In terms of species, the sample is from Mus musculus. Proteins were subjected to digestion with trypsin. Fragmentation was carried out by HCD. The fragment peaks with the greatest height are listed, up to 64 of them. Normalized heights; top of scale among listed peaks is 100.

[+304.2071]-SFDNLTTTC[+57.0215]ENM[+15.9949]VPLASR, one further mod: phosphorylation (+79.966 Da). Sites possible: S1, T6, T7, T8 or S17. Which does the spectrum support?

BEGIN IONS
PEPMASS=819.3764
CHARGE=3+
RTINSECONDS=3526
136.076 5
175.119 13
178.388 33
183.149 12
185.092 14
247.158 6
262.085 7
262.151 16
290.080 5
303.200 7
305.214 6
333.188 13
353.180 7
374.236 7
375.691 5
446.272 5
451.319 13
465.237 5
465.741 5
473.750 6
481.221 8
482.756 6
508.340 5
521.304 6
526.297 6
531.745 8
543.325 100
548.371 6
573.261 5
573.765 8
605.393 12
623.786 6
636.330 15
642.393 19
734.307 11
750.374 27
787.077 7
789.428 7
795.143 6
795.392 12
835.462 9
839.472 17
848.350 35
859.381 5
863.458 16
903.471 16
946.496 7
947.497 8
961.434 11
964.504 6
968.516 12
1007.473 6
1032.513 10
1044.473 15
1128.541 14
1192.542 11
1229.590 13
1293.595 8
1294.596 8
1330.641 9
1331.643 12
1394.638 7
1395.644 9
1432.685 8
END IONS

b3 at 734.307, b4 at 848.350 and b5 at 961.434 will fit S1 but will not fit T6. Modification at S1 explains b3 at 734.307, b4 at 848.350 and b5 at 961.434; modification at T7 does not. S1 fits b3 at 734.307, b4 at 848.350 and b5 at 961.434; the alternative, T8, fails to. Modified at S1: [+304.2071]-S[+79.9663]FDNLTTTC[+57.0215]ENM[+15.9949]VPLASR.

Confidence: 0.99
Identified fragments: 175.12 y1, 262.09 internal TC[+57.0215], 262.15 y2, 290.08 internal C[+57.0215]E, 305.21 tag ion, 333.19 y3, 446.27 y4, 521.30 b2-H3PO4, 526.30 y5-NH3, 543.33 y5, 636.33 b3-H3PO4, 642.39 y6, 734.31 b3, 750.37 b4-H3PO4, 789.43 y7, 839.47 y8-CH4SO, 848.35 b4, 863.46 b5-H3PO4, 903.47 y8, 961.43 b5, 964.50 b6-H3PO4, 968.52 y9-CH4SO, 1032.51 y9, 1044.47 b6-H2O, 1128.54 y10-CH4SO, 1192.54 y10, 1229.59 y11-CH4SO, 1293.60 y11, 1294.60 y11 iso1, 1330.64 y12-CH4SO, 1331.64 y12-CH4SO iso1, 1394.64 y12, 1395.64 y12 iso1